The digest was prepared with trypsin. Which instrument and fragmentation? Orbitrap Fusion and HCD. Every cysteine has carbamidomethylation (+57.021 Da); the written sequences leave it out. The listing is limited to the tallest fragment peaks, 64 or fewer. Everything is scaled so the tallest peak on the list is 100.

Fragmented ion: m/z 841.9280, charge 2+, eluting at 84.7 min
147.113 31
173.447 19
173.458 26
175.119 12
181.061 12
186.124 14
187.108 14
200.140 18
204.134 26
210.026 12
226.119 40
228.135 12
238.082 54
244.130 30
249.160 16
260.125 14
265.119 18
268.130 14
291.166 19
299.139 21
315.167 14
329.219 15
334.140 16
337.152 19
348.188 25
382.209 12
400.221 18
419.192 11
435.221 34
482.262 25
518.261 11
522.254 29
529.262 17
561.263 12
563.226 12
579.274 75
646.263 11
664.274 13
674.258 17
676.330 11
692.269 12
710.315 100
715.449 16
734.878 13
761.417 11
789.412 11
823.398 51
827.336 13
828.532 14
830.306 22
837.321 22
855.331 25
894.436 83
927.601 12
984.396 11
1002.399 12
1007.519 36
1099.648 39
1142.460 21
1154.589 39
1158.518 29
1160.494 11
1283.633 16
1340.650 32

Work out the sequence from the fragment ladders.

The precursor at m/z 841.9280 with charge 2+ has a neutral mass of 1681.841 Da.

Series: y; read from: C-terminus; start: water plus a proton (19.018):
y1 147.113: +128.095 = K
y2 204.134: +57.021 = G
y3 291.166: +87.032 = S
y4 348.188: +57.022 = G
y5 435.221: +87.033 = S
y6 522.254: +87.033 = S
y7 579.274: +57.020 = G
y8 710.315: +131.041 = M
y9 823.398: +113.083 = L/I
y10 894.436: +71.038 = A
y11 1007.519: +113.083 = L/I
y12 1154.589: +147.070 = F
y13 1283.633: +129.044 = E
y14 1340.650: +57.017 = G
Last y ion to whole peptide (MH+): 342.20 = a mass that would fit R + W

b ladder, starting at 1.007 for a proton, read from the N-terminus:
b(n) 400.221: +399.214 = a gap of unknown composition
b(n) 529.262: +129.041 = E
b(n) 676.330: +147.068 = F
b(n) 789.412: +113.082 = L/I

Result: [342.20]GEFLALMGSSGSGK, incomplete where a mass is shown. I and L are not distinguished.

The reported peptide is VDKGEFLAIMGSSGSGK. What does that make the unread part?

Gap 342.20 -> VDK (342.190)
The whole peptide comes to 1681.835 Da, against 1681.841 measured.

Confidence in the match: 0.99
Fragment assignments:
mz,ion
147.113,y1
204.134,y2
291.166,y3
348.188,y4
435.221,y5
522.254,y6
579.274,y7
710.315,y8
823.398,y9
894.436,y10
1007.519,y11
1154.589,y12
1283.633,y13
1340.650,y14
734.878,y15++
400.221,b4
529.262,b5
676.330,b6
789.412,b7
186.124,y2-H2O
561.263,y7-H2O
382.209,b4-H2O
187.108,a2
761.417,a7
244.130,internal DK
315.167,internal KGE
334.140,internal GEF